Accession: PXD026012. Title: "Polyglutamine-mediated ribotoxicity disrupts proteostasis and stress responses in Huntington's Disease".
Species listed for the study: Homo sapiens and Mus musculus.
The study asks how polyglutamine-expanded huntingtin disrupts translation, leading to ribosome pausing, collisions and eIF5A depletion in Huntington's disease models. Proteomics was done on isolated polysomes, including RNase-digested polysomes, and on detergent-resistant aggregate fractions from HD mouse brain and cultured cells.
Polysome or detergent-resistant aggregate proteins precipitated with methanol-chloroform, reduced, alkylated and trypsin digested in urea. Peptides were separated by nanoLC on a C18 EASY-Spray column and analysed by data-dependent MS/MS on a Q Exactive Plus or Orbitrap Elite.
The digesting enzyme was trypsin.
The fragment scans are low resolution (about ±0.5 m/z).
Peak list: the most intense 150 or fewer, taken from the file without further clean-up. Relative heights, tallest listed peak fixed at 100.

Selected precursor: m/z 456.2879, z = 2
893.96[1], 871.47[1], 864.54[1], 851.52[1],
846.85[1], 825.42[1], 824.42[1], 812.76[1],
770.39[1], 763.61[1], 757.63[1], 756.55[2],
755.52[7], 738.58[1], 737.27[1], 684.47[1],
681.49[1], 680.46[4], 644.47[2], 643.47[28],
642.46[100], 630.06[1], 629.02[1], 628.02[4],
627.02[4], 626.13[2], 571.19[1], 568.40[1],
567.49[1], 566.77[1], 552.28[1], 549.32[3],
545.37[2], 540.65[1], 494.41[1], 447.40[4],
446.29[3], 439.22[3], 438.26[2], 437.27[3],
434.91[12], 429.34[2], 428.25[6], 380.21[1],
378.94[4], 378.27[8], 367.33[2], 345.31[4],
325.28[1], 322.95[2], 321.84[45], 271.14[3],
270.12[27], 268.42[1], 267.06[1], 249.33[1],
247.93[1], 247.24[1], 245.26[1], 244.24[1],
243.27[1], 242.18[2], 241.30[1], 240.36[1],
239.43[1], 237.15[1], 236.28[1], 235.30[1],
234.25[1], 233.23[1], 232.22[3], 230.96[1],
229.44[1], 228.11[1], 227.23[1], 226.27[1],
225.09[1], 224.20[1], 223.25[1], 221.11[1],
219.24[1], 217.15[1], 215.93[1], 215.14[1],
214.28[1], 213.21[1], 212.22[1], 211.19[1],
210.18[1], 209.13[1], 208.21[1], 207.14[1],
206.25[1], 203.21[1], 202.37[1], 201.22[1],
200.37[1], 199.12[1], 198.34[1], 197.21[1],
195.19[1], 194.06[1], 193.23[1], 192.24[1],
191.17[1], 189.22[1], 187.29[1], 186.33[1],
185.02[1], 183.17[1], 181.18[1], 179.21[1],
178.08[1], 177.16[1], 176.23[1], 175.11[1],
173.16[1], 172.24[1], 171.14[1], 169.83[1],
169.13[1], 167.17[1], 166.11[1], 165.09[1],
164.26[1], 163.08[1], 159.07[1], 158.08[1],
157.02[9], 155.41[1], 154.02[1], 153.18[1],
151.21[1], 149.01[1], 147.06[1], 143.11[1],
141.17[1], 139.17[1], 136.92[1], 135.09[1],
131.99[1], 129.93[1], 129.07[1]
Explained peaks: 232.22 -> y2 | 345.31 -> y3 | 642.46 -> y6 | 321.84 -> y6^2+ | 755.52 -> y7 | 378.27 -> y7^2+ | 157.02 -> b1 | 270.12 -> b2 | 680.46 -> b6 | 437.27 -> b4-NH3 | 549.32 -> b5-H2O | 447.40 -> parent-H2O^2+ | 643.47 -> y6 iso1 | 681.49 -> b6 iso1 | 756.55 -> y7 iso1
Call: (carb)-LLPSLIGR - fairly high
Modifications: carbamylation on the N-terminus; Elemental formula: C41H74N12O11; Calculated monoisotopic mass: 910.5600 Da; Matched intensity: 75%; Cleavages seen: 4 of 7; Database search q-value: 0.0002; Taxon: Homo sapiens; Precursor neutral mass: 910.561 Da; Order taken from the database: P3-L5, G7-R8